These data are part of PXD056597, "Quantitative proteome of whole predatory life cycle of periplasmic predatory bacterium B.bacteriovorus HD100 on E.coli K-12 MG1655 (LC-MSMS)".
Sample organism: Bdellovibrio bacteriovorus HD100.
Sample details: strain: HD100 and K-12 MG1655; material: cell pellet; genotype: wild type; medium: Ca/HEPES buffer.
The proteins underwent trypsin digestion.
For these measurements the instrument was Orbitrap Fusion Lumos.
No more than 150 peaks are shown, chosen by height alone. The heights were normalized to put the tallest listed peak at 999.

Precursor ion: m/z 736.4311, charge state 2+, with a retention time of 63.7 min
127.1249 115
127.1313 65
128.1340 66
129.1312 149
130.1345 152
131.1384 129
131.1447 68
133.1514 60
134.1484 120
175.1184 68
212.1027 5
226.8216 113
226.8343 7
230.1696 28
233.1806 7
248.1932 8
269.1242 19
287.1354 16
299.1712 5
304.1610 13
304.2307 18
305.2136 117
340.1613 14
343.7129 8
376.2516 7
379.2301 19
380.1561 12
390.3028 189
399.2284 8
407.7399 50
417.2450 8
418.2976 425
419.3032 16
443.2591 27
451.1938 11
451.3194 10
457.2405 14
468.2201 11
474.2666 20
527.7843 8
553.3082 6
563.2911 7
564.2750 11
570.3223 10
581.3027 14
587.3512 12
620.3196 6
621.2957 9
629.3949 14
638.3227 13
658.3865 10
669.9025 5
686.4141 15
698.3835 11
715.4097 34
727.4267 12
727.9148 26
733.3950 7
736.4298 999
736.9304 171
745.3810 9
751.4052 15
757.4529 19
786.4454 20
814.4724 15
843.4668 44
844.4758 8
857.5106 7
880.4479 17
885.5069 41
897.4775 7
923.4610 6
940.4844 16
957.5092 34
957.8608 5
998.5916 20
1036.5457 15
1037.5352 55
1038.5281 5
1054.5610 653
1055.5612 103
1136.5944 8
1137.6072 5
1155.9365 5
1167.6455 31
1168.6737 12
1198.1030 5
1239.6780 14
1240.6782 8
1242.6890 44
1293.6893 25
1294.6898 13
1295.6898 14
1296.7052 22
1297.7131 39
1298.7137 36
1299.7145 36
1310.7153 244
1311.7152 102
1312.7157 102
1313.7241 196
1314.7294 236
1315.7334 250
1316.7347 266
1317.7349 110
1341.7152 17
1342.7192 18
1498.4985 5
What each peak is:
| m/z | ion |
|---|---|
| 127.1249 | reporter |
| 127.1313 | reporter |
| 128.1340 | reporter |
| 129.1312 | reporter |
| 130.1345 | reporter |
| 131.1384 | reporter |
| 131.1447 | reporter |
| 133.1514 | reporter |
| 134.1484 | reporter |
| 175.1184 | y(1) |
| 212.1027 | int(PN) |
| 269.1242 | int(PNG) |
| 287.1354 | y(2)-17 |
| 299.1712 | int(GALG) |
| 304.1610 | y(2) |
| 305.2136 | whole tag |
| 340.1613 | int(PNGA) |
| 390.3028 | a(1) |
| 417.2450 | y(3) |
| 418.2976 | b(1) |
| 419.3032 | b(1) 13C |
| 457.2405 | y(4)-17 |
| 468.2201 | int(PNGAGA) |
| 474.2666 | y(4) |
| 527.7843 | y(11)^2 |
| 570.3223 | y(5)-17 |
| 587.3512 | y(5) |
| 629.3949 | b(3) |
| 658.3865 | y(6) |
| 686.4141 | b(4) |
| 698.3835 | y(7)-17 |
| 715.4097 | y(7) |
| 727.4267 | parent-18^2 |
| 727.9148 | parent-17^2 |
| 736.4298 | parent^2 |
| 736.9304 | parent^2 13C |
| 757.4529 | b(5) |
| 786.4454 | y(8) |
| 814.4724 | b(6) |
| 843.4668 | y(9) |
| 844.4758 | y(9) 13C |
| 857.5106 | a(7) |
| 885.5069 | b(7) |
| 940.4844 | y(10)-17 |
| 957.5092 | y(10) |
| 998.5916 | b(8) |
| 1036.5457 | y(11)-18 |
| 1037.5352 | y(11)-17 |
| 1054.5610 | y(11) |
| 1055.5612 | y(11) 13C |
Leading candidate: (+304.21)-LPNGAGALGIER
Confidence: 99%
Competing matches: none in contention
Backbone bonds with an ion: 11 of 11; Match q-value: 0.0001; Protein match: Outer membrane protein beta-barrel domain-containing protein (Bd3340, Q6MI35); Observed mass: 1470.848 Da; Order taken from the database: none